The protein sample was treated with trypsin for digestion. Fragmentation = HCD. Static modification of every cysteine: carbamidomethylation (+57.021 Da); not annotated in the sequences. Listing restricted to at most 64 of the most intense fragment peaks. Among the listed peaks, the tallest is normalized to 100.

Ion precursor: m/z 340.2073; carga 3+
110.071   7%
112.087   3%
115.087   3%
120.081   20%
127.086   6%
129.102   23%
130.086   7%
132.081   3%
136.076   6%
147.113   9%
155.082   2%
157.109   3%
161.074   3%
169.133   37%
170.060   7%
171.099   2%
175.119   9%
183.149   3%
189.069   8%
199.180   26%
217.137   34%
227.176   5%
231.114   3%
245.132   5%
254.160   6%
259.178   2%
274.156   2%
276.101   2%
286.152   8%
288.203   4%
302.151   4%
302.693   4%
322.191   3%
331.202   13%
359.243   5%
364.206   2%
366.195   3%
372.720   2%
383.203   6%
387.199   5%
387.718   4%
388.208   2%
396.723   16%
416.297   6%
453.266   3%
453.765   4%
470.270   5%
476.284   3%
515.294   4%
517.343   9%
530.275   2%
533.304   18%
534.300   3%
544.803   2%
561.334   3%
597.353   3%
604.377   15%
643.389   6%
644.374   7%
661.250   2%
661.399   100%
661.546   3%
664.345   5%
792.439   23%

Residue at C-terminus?
Lysine [K].

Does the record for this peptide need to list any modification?
No, none.

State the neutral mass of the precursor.
Evaluating 3 × (m/z − 1.00728) gives 1017.600 Da.

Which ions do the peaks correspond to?
y1 at 147.113, y3 at 416.297, y4 at 517.343, y4(2+) at 259.178, y5 at 604.377, y5(2+) at 302.693, y6 at 661.399, y6(2+) at 331.202, y7 at 792.439, y7(2+) at 396.723, y8(2+) at 453.266, b2 at 227.176, y1-H2O at 129.102, y1-NH3 at 130.086, y6-H2O at 643.389, y6-NH3 at 644.374, y7-H2O(2+) at 387.718, y7-NH3(2+) at 388.208, a2 at 199.180, int. MG-CO at 161.074, int. MG at 189.069, int. LM-CO at 217.137, int. LM at 245.132, int. MGS at 276.101, int. LMG at 302.151, Imm-R-NH3 at 112.087, y8(2+) 13C at 453.765

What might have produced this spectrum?
1. ILMGSTLRK 0.99

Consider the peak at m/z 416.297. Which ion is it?
m/z 416.297 is due to y3, that is, the last 3 residues (LRK), charge 1+.

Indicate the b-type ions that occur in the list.
b2.

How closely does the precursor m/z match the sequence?
The theoretical m/z is 340.2074, which gives an error of -0.4 ppm.

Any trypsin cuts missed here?
missed=1; after R8.